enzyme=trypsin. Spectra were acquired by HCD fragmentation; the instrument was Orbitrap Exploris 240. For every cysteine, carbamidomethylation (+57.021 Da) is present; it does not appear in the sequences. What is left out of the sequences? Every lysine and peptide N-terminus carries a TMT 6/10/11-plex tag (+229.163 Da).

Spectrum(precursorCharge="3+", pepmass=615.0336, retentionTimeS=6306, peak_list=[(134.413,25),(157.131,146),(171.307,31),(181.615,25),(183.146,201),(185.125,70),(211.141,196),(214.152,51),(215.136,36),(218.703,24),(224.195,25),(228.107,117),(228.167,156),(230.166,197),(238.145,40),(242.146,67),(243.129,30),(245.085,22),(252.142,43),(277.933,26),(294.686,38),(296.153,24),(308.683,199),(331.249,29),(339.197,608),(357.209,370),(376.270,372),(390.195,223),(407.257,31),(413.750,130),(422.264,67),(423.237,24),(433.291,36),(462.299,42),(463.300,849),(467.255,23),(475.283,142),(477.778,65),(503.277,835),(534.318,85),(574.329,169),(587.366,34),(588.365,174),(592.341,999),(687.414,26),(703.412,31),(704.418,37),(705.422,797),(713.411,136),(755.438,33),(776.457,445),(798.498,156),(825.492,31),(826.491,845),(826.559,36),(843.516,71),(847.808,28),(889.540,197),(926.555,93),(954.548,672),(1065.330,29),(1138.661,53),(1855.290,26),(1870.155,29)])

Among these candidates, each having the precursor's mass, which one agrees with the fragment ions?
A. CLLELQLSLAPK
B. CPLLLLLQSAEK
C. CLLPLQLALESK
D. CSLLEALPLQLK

C fits best.

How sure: confident, 99%
Assigned peaks:
  157.131 int. LA-CO
  183.146 int. LP-CO
  185.125 int. LA
  211.141 int. LP
  214.152 int. LQ-CO
  215.136 int. LE-CO
  230.166 tag ion
  242.146 int. LQ
  243.129 int. LE
  339.197 int. PLQ
  376.270 y_1+
  390.195 b_1+
  463.300 y_2+
  475.283 a_2+
  503.277 b_2+
  574.329 y_3-H2O+
  588.365 a_3+
  592.341 y_3+
  687.414 y_4-H2O+
  705.422 y_4+
  713.411 b_4+
  776.457 y_5+
  798.498 a_5+
  826.491 b_5+
  889.540 y_6+
  926.555 a_6+
  954.548 b_6+
  1138.661 b_8+